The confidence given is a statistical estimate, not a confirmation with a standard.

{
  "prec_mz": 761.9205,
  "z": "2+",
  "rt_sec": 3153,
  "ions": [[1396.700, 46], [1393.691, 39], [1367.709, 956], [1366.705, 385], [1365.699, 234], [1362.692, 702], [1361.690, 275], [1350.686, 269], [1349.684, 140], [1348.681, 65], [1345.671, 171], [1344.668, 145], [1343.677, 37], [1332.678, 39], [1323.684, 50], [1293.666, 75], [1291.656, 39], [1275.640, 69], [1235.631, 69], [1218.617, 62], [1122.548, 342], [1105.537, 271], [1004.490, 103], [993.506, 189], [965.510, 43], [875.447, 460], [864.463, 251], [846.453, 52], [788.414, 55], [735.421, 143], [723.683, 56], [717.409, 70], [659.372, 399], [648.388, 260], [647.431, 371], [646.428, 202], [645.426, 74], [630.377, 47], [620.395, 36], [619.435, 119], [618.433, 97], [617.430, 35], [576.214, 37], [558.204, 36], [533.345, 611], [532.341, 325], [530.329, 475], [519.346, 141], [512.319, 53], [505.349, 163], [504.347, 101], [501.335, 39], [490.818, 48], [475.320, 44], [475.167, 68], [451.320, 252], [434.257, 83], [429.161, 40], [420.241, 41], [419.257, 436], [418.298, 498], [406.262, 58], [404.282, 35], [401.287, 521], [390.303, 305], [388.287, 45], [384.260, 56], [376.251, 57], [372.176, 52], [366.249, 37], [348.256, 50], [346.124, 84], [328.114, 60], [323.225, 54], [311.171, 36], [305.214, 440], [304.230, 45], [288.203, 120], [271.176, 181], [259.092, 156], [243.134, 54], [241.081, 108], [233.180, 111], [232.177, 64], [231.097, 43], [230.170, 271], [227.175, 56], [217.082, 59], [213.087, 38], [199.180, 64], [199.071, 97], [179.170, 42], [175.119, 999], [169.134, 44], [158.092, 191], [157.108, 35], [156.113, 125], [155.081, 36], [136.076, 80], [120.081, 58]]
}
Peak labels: y1+ 175.12 | y3+ 401.29 | b1+ 418.30 | y4+ 530.33 | y7+ 875.45 | cleaved tag 305.21 | y5+ 659.37 | b7+ 1122.55 | a1+ 390.30 | y9+ 1105.54 | b3+ 648.39 | b5+ 864.46 | y1-NH3+ 158.09 | b6+ 993.51 | y2-NH3+ 271.18 | b4+ 735.42 | b2+ 519.35 | y2+ 288.20 | y8+ 1004.49 | int(ESE) 346.12 | b4-H2O+ 717.41 | b8+ 1235.63 | int(ESEE) 475.17 | int(ESE-H2O) 328.11 | y3-NH3+ 384.26 | y6+ 788.41 | y4-H2O+ 512.32 | int(EEL) 372.18 | b5-H2O+ 846.45 | b3-H2O+ 630.38 | a6+ 965.51 | b2-H2O+ 501.34 | a3+ 620.40 | y1-H2O+ 157.11
Possible peptides:
1) [+304.2071]-LTESEEELLR (prob. 0.99)
PTMs: a TMTpro tag on the N-terminus
Molecular formula: C59[13C]7H112N14[15N]2O24
Precursor error: +3.5 ppm
Explained intensity: 44%
Bond coverage: 9 of 9
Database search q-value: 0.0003
Neutral mass: 1521.826 Da
Stretches of unproven order: none

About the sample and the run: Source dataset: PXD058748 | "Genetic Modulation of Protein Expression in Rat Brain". The sample material stems from Rattus norvegicus. Brain proteomes of two parental rat strains and 29 HXB/BXH recombinant inbred strains were profiled by TMT-based proteomics to map genetic regulation of protein expression. Runs are fractions of pooled TMT-labelled samples, so individual strains are mixed within each run. Conditions of this sample: material: whole brain. Proteolysis: trypsin. MS instrument: Orbitrap Fusion | fragmentation: HCD.